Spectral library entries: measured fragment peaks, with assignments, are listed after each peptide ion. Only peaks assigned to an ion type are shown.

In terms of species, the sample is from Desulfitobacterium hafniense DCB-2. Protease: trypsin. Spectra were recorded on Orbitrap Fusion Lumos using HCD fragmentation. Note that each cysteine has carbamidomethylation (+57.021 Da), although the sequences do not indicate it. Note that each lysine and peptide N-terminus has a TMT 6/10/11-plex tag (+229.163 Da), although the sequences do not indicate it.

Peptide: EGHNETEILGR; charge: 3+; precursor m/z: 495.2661
102.056,179 imm. E
110.072,890 imm. H
158.094,262 y1-17
175.120,760 y1
215.115,196 y2-17
230.172,841 cleaved tag
231.099,197 internal ET
232.142,282 y2
277.152,576 b3^2+
328.201,225 y3-17
334.174,588 b4^2+
345.227,456 y3
359.216,328 b1
398.696,183 b5^2+
416.237,1000 b2
440.215,179 b6-18^2+
458.311,548 y4
525.302,409 a3
553.297,679 b3
569.344,158 y5-18
587.354,487 y5
688.403,493 y6
817.445,221 y7
Confidence: confident